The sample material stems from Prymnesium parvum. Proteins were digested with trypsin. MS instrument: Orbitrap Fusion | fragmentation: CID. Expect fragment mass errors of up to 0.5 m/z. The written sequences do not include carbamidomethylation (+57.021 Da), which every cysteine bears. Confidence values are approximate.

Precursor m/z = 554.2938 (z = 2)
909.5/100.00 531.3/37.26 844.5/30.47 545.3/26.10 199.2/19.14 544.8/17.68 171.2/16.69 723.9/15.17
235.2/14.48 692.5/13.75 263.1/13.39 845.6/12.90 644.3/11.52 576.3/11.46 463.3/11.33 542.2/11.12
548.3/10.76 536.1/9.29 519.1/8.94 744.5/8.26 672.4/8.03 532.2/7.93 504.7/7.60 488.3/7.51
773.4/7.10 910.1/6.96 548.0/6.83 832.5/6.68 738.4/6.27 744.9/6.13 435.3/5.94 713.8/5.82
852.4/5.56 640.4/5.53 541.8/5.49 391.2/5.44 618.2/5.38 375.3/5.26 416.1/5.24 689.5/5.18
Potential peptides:
1) VVGCGFLVEK - confident, 99%
Modified residues: only the fixed ones; Formula: C50H82N12O14S; Monoisotopic mass: 1106.5794 Da; Matched intensity: 42%; Protein: Phosphoribosyltransferase domain-containing protein (AB1Y20_000772, A0AB34KA28); Residues whose order the peaks leave open: G5-F6, E9-K10
Peaks accounted for:
mz,ion
375.3,y3
488.3,y4
692.5,y6
852.4,y7
909.5,y8
504.7,y9^2
199.2,b2
416.1,b4
832.5,b8
618.2,y5-17
171.2,a2
545.3,prec-18^2